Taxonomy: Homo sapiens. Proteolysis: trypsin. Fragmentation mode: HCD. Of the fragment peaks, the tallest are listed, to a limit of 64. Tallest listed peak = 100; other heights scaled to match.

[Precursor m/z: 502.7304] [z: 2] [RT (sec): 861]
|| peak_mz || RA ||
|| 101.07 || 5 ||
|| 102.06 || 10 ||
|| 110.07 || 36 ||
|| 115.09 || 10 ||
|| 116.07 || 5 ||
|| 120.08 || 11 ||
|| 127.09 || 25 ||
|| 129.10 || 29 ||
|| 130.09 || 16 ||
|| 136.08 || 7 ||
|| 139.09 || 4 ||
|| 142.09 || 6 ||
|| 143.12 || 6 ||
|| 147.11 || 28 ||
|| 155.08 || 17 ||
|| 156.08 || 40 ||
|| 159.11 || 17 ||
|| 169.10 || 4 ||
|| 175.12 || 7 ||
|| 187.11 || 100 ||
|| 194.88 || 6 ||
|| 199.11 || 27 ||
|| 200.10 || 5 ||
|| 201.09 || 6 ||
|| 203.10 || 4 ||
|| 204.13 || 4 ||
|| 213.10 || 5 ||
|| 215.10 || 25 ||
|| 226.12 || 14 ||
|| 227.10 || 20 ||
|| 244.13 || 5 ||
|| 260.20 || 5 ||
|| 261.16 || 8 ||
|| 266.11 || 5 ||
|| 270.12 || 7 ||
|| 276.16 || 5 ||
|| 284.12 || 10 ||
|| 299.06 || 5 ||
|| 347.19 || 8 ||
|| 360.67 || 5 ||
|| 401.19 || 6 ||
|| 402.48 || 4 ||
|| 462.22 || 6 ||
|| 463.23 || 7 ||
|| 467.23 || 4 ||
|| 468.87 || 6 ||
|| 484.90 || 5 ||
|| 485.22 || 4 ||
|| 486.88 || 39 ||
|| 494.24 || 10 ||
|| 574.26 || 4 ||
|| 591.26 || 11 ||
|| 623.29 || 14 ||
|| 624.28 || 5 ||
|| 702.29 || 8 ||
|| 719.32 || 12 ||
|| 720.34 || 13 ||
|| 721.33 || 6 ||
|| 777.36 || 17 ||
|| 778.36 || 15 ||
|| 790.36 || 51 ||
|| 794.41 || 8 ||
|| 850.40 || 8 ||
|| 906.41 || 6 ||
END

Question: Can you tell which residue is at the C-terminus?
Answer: That is lysine (K).

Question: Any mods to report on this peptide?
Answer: Modifications to report: none.

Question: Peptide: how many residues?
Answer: It has 9 residues.

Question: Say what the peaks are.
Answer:
101.07: imm Q
102.06: imm E
129.10: y1-H2O
130.09: y1-NH3
147.11: y1
187.11: a2
215.10: b2
276.16: y2
347.19: y3
462.22: y4
591.26: y5
702.29: y6-NH3
719.32: y6
790.36: y7

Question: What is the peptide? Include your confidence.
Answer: DVAQEDAEK
Conf.: 99%

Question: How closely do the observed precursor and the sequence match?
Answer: Expected m/z 502.7302; deviation +0.4 ppm.

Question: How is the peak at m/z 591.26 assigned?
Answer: The peak at m/z 591.26 is assigned to y5, which represents the last 5 residues (EDAEK), charge 1+.